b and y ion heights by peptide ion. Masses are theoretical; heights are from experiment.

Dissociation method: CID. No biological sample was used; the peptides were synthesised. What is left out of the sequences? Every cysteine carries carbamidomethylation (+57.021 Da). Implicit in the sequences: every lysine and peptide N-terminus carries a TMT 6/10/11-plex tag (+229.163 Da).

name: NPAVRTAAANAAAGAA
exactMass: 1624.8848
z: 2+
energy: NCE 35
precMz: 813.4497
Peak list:
344.213 = 8 <b1>
505.801 = 2 <b8^2>
512.303 = 2 <b3>
541.319 = 2 <b9^2>
557.802 = 1 <y13^2>
593.320 = 1 <y14^2>
598.341 = 10 <b10^2>
611.371 = 3 <b4>
633.859 = 27 <b11^2>
641.847 = 1 <y15^2>
669.378 = 31 <b12^2>
687.342 = 2 <y9>
704.897 = 15 <b13^2>
733.407 = 100 <b14^2>
758.379 = 3 <y10>
767.473 = 5 <b5>
768.926 = 62 <b15^2>
939.557 = 3 <b7>
1010.594 = 4 <b8>
1015.528 = 3 <y12>
1081.632 = 3 <b9>
1114.596 = 1 <y13>
1195.674 = 3 <b10>
1266.712 = 3 <b11>
1282.686 = 16 <y15>
1337.749 = 2 <b12>
1408.786 = 1 <b13>
END

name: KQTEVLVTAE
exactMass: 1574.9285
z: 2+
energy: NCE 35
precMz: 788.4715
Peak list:
320.145 = 1 <y3>
522.826 = 46 <b5^2>
579.368 = 86 <b6^2>
587.428 = 5 <b1>
628.903 = 100 <b7^2>
679.426 = 78 <b8^2>
714.945 = 99 <b9^2>
715.487 = 22 <b2>
945.577 = 4 <b4>
1044.645 = 9 <b5>
1157.729 = 11 <b6>
1256.798 = 10 <b7>
END

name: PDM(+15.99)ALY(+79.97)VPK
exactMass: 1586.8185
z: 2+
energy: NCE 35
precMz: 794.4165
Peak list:
376.276 = 14 <y1>
442.250 = 98 <b2>
473.328 = 100 <y2>
572.397 = 19 <y3>
589.285 = 15 <b3>
660.322 = 14 <b4>
773.406 = 13 <b5>
815.427 = 19 <y4>
928.511 = 28 <y5>
999.548 = 28 <y6>
1016.436 = 24 <b6>
1115.505 = 57 <b7>
1146.583 = 54 <y7>
1212.557 = 3 <b8>
1261.610 = 2 <y8>
END